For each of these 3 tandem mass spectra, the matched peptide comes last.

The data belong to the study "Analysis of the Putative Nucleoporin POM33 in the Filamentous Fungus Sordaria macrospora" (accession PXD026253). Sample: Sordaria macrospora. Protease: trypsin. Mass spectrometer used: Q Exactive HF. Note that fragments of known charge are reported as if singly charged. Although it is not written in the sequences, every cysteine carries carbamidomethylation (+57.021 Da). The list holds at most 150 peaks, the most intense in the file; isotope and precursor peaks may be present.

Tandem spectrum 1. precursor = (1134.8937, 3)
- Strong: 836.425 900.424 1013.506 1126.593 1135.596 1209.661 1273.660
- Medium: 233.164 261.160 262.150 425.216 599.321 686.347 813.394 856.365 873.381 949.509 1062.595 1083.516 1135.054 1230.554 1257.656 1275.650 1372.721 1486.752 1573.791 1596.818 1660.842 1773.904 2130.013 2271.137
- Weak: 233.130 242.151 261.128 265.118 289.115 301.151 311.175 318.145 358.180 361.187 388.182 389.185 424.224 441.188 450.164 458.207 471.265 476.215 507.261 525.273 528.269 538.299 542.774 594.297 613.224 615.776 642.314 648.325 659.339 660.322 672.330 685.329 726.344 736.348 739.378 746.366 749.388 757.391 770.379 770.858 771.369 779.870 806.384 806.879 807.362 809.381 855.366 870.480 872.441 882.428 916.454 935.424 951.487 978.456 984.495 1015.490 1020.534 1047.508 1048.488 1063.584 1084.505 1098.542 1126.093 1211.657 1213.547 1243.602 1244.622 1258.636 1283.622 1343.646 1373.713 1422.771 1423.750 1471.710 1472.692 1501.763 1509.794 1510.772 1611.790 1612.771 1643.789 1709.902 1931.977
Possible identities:
1. LFYTSNM(diox)PIMLQSALSSNVFLISQM(ox)LYSR - probable
2. LFYTSNMPIM(diox)LQSALSSNVFLISQM(ox)LYSR - outside chance
Too few site-determining ions to place the modification firmly.
Peak labels for the first candidate:
262.150 y(2) +SR
425.216 y(3) +Y
538.299 y(4) +L
685.329 y(5) +M(ox)
813.394 y(6) +Q
900.424 y(7) +S
1013.506 y(8) +I
507.261 y(8) 2+
1126.593 y(9) +L
1273.660 y(10) +F
1372.721 y(11) +V
1486.752 y(12) +N
1573.791 y(13) +S
1660.842 y(14) +S
1773.904 y(15) +L
1931.977 y(17) +SA
1257.656 y(22) 2+
261.160 b(2) +LF
424.224 b(3) +Y
525.273 b(4) +T
726.344 b(6) +SN
1230.554 b(10)
1343.646 b(11) +L
1471.710 b(12) +Q
2130.013 b(19)
836.425 y(7)-CH4SO
882.428 y(7)-H2O
949.509 y(8)-CH4SO
1062.595 y(9)-CH4SO
1209.661 y(10)-CH4SO
1422.771 y(12)-CH4SO
1643.789 y(14)-NH3
594.297 b(5)-H2O
1213.547 b(10)-NH3
1612.771 b(14)-NH3
233.164 a(2)
233.130 int M(ox)L-CO
242.151 int LQ
261.128 int M(ox)L
265.118 int YT
289.115 int SSN
301.151 int SNV
361.187 int NVF
388.182 int SSNV
389.185 int QM(ox)L
476.215 int ISQM(ox)
1373.713 y(11) 13C

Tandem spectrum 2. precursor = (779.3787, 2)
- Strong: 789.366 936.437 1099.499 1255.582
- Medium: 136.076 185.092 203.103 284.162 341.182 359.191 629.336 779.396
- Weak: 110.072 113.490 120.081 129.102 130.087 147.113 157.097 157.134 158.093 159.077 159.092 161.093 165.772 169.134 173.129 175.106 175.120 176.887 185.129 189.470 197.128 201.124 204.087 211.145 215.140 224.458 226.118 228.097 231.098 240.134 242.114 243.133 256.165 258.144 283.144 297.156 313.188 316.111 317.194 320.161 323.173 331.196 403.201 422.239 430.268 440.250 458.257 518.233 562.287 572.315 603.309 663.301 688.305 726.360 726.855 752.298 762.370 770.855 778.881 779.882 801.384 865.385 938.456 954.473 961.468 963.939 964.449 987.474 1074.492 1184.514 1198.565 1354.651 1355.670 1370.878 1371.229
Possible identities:
1. TTVGVYFCGPSAAAR picked at isotope +1 - secure
Peak labels:
175.120 y(1) +R
317.194 y(3) +AA
572.315 y(6) +PSA
629.336 y(7) +G
789.366 y(8) +C
936.437 y(9) +F
1099.499 y(10) +Y
1198.565 y(11) +V
1255.582 y(12) +G
1354.651 y(13) +V
203.103 b(2) +TT
359.191 b(4) +VG
458.257 b(5) +V
158.093 y(1)-NH3
185.092 b(2)-H2O
284.162 b(3)-H2O
341.182 b(4)-H2O
440.250 b(5)-H2O
603.309 b(6)-H2O
175.106 a(2)
331.196 a(4)
430.268 a(5)
778.881 p 2+
129.102 int VG-CO
157.097 int VG
159.077 int SA
173.129 int TV-CO
201.124 int TV
240.134 int TVG-H2O
242.114 int GPS
256.165 int VGV
258.144 int TVG
320.161 int GVY
120.081 imm F
136.076 imm Y

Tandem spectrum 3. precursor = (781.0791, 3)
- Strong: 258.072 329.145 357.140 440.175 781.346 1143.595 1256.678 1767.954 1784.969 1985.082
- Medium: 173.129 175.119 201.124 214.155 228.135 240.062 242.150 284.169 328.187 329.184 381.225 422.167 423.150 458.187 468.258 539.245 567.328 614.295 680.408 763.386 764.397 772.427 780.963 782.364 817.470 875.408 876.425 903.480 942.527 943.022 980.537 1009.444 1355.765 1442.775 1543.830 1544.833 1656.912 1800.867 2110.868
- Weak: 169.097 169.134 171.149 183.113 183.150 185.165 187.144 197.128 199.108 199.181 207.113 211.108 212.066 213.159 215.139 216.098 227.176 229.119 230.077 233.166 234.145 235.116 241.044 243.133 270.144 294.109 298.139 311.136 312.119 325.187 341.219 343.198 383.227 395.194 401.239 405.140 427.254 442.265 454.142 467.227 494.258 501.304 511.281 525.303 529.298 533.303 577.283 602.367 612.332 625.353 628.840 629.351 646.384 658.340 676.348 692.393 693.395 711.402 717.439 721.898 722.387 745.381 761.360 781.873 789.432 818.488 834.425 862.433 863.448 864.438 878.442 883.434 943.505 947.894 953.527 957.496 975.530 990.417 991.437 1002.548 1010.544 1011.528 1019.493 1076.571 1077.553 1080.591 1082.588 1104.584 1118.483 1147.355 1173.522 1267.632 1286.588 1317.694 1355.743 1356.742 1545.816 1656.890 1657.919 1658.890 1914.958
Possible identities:
1. (fo)-DNVTVQLTSVIYYHIVSPHK - probable
Peak labels:
284.169 y(2) +HK
381.225 y(3) +P
468.258 y(4) +S
567.328 y(5) +V
680.408 y(6) +I
817.470 y(7) +H
980.537 y(8) +Y
1143.595 y(9) +Y
1256.678 y(10) +I
628.840 y(10) 2+
1355.743 y(11) +V
1442.775 y(12) +S
721.898 y(12) 2+
1543.830 y(13) +T
772.427 y(13) 2+
1656.912 y(14) +L
1784.969 y(15) +Q
942.527 y(16) 2+ +V
1985.082 y(17) +T
258.072 b(2) +(fo)-DN
357.140 b(3) +V
458.187 b(4) +T
1767.954 y(15)-NH3
240.062 b(2)-H2O
241.044 b(2)-NH3
440.175 b(4)-H2O
539.245 b(5)-H2O
230.077 a(2)
329.145 a(3)
173.129 int VT-CO
183.113 int VT-H2O
185.165 int VI-CO
187.144 int LT-CO
197.128 int LT-H2O
201.124 int VT
213.159 int VI
214.155 int QL-CO
215.139 int LT
228.135 int VQ
242.150 int QL
325.187 int QLT-H2O
329.184 int TVQ
341.219 int VQL
343.198 int QLT
401.239 int LTSV
442.265 int TVQL
943.022 y(16) 2+ 13C
1356.742 y(11) 13C
1544.833 y(13) 13C
1657.919 y(14) 13C